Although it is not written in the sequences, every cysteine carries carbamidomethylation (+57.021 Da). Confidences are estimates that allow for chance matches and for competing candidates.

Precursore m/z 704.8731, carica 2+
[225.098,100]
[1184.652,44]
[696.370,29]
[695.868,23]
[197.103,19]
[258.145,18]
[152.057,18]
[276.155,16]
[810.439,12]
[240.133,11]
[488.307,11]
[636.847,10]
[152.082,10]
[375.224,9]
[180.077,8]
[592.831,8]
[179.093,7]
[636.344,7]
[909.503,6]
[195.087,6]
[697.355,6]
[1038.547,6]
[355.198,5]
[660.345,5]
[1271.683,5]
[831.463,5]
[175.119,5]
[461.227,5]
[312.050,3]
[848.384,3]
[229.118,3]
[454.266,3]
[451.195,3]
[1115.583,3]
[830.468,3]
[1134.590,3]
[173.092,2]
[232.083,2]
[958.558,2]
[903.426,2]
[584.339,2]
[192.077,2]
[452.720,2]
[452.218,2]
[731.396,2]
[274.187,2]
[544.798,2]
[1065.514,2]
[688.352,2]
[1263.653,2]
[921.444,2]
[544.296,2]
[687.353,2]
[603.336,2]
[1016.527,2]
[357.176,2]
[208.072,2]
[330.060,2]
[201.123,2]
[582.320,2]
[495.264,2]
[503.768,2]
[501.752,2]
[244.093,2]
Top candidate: HSPEKVQDIVEK, 0.99
Molecular formula: C61H101N17O21 | Mass error: -2.9 ppm | Explained intensity: 72% | Bonds covered: 9 of 11 | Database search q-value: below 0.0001 | From protein: Glutamyl-tRNA synthetase (SPOA0324, Q5LKQ7) | Measured neutral mass: 1407.732 Da | Residues the ladder does not order: P3-E4, E11-K12
Labelled peaks:
197.10 a2+
201.12 DI-CO internal
225.10 b2+
229.12 DI internal
244.09 QD internal
258.15 y2-H2O+
276.16 y2+
355.20 PEK internal
357.18 QDI internal
375.22 y3+
451.20 b4+
452.22 b8-H2O++
452.72 b8-H2O++ isotope
454.27 PEKV internal
461.23 b8++
488.31 y4+
592.83 y10++
603.34 y5+
636.34 y11++
636.85 y11++ isotope
660.35 b6-H2O+
695.87 parent-H2O++
696.37 parent-H2O++ isotope
697.36 PEKVQD internal
731.40 y6+
830.47 y7+
903.43 b8-H2O+
921.44 b8+
958.56 y8+
1115.58 b10-H2O+
1184.65 y10+
1271.68 y11+

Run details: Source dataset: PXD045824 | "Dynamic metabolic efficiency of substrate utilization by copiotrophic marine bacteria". The study's record names Alteromonas macleodii and Ruegeria pomeroyi DSS-3. The sample: strain: DSS-3; material: cells; medium: glucose + acetate. Digestion: trypsin. Instrument for these spectra: Orbitrap Fusion.